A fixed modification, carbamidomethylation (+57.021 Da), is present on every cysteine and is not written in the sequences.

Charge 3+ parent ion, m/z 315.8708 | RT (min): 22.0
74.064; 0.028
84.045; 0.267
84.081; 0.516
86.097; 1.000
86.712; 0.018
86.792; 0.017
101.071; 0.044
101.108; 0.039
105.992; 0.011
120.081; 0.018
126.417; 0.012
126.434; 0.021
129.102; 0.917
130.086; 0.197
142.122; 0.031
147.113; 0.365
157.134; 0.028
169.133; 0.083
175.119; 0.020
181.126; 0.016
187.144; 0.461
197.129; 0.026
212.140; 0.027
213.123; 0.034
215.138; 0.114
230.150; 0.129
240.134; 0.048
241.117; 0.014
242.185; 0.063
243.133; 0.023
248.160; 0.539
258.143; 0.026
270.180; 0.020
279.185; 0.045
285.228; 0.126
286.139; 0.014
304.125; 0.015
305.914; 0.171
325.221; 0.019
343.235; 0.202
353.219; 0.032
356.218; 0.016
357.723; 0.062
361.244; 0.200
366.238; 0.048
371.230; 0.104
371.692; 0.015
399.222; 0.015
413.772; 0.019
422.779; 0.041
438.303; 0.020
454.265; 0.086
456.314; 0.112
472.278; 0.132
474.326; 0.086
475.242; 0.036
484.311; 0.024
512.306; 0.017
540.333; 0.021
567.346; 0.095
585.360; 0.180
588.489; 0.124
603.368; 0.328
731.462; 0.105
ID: TLKELLTK [high]
Modified residues: none | Theoretical neutral mass: 944.5906 Da | Explained intensity: 86% | Backbone bonds with an ion: 7 of 7 | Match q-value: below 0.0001 | Source protein: S-adenosylmethionine-dependent methyltransferase-like protein (SMACR_01917, A0A8S8ZDW9) | Location: 92-99 | Organism: Sordaria macrospora | Precursor neutral mass: 944.591 Da
Matched peaks:
y1	147.113
y2	248.160
y3	361.244
y3^2	181.126
y4	474.326
y5	603.368
y6	731.462
y6^2	366.238
y7^2	422.779
b2	215.138
b3	343.235
b4	472.278
b5	585.360
y1-H2O	129.102
y1-NH3	130.086
y2-H2O	230.150
y4-H2O	456.314
y6-NH3^2	357.723
y7-H2O^2	413.772
b2-H2O	197.129
b3-H2O	325.221
b4-H2O	454.265
b5-H2O	567.346
a2	187.144
internal KE-H2O	240.134
internal LK	242.185
internal EL	243.133
internal KE	258.143
internal LKE-H2O	353.219
internal ELL	356.218
internal LKE	371.230
internal LKEL	484.311
imm E-H2O	84.045
imm K-NH3	84.081
imm L/I	86.097
imm K	101.108

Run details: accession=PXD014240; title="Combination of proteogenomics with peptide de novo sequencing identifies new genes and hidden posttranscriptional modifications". The material is from Sordaria macrospora. Sample details: strain: R19027 (wild type); genotype: wild type; genome: PRJNA391581; material: mycelium; time: 7 days; medium: BMM liquid medium; method: trypsin digestion, pH 8. Digestion enzyme: trypsin.